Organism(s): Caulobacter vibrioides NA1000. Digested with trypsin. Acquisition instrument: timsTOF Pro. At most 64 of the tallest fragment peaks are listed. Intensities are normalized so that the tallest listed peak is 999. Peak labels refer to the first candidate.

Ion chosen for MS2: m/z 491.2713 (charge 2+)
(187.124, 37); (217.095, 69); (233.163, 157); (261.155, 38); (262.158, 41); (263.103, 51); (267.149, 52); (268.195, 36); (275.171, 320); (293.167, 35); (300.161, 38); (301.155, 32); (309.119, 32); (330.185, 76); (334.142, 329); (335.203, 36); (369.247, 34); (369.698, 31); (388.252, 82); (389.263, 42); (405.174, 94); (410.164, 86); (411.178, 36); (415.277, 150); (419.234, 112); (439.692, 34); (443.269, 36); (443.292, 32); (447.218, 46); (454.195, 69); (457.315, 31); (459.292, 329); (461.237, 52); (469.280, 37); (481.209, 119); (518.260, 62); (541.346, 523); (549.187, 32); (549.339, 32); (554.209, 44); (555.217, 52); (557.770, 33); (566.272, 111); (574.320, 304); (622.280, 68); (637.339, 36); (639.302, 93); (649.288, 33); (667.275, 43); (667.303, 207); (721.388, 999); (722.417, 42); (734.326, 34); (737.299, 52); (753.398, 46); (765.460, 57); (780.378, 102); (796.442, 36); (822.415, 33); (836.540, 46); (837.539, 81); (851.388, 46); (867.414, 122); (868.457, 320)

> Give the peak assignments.
233.163 [a2] | 275.171 [y3] | 334.142 [internal-FDA] | 388.252 [y4] | 459.292 [y5] | 481.209 [internal-FFDA] | 574.320 [y6] | 721.388 [y7] | 868.457 [y8]

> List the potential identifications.
LFFDAIAGK
Certainty: very high

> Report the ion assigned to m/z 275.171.
The ion y3 accounts for m/z 275.171: the last 3 residues (AGK), charge 1+.

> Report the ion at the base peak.
Assignment for m/z 721.388: y7, i.e. the last 7 residues (FDAIAGK), charge 1+.

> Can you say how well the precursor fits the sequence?
m/z calculated: 491.2738. Resulting error: -5.2 ppm.

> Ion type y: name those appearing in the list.
y3, y4, y5, y6, y7 and y8.